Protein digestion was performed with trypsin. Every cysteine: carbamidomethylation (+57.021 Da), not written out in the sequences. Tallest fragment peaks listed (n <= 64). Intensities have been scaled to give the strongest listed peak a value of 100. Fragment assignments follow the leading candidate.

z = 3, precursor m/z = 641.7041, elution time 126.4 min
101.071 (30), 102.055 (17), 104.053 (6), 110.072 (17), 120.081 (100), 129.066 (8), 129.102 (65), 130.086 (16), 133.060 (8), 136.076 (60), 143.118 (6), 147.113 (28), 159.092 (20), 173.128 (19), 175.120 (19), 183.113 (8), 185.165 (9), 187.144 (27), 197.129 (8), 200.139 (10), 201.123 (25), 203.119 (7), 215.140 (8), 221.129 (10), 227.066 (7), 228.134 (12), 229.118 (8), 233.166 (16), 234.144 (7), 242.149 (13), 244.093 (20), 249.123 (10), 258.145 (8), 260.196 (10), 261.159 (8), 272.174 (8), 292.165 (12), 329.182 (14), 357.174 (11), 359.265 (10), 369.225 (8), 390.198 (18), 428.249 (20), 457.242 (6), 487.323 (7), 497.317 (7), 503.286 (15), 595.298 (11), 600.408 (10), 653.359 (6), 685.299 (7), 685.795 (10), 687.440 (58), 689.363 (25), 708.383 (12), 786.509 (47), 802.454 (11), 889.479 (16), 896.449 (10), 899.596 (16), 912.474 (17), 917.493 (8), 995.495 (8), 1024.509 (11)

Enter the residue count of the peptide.
16 residues long.

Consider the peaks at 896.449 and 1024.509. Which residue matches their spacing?
The spacing comes out at 128.060. That corresponds to glutamine (Q), residue mass 128.059.

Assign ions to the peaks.
imm Q	101.071
imm F	120.081
y1-H2O	129.102
y1-NH3	130.086
imm Y	136.076
y1	147.113
y2	260.196
b2	292.165
SLQ internal	329.182
LQD internal	357.174
y3	359.265
QLVS internal	428.249
y4	487.323
y5	600.408
b5	653.359
y6	687.440
y7	786.509
b7	896.449
y8	899.596
b8	1024.509

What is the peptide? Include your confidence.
{"YKTFLQDQLVSLQVLK": "99%"}

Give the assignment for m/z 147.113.
The m/z 147.113 peak is y1, meaning the last residue (K), charge 1+.

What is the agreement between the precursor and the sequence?
The theoretical value, m/z 641.7032, yields a relative error of +1.4 ppm.